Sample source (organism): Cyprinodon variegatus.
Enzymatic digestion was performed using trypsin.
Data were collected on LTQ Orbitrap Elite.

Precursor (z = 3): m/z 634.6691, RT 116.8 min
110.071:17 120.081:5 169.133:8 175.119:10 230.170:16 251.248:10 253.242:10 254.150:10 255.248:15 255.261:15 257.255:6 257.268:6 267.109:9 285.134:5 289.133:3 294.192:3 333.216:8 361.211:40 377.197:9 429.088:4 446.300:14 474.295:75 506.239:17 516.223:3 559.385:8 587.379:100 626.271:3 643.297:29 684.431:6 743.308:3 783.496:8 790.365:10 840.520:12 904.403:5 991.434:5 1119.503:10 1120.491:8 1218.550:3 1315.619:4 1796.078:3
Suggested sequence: [+229.1629]-MILPVGASNFHEAMR
Assignment confidence: 99%
Molecular formula: C81[13C]4H137N22[15N]O22S2 | Precursor mass error: +0.0 ppm | Explained intensity: 82% | Specificity: one end was not made by the enzyme | Stretches of unproven order: A13-M14
Fragment matches:
110.071 17 immonium H
120.081 5 immonium F
169.133 8 ?
175.119 10 y1
230.170 16 intact tag
251.248 10 ?
253.242 10 ?
254.150 10 internal-PVG
255.248 15 ?
255.261 15 ?
257.255 6 ?
257.268 6 ?
267.109 9 internal-HE
285.134 5 internal-FH
289.133 3 y2-NH3
294.192 3 ?
333.216 8 a1
361.211 40 b1
377.197 9 y3
429.088 4 ?
446.300 14 a2
474.295 75 b2
506.239 17 y4
516.223 3 ?
559.385 8 a3
587.379 100 b3
626.271 3 y5-NH3
643.297 29 y5
684.431 6 b4
743.308 3 ?
783.496 8 b5
790.365 10 y6
840.520 12 b6
904.403 5 y7
991.434 5 y8
1119.503 10 y10
1120.491 8 ?
1218.550 3 ?
1315.619 4 y12
1796.078 3 ?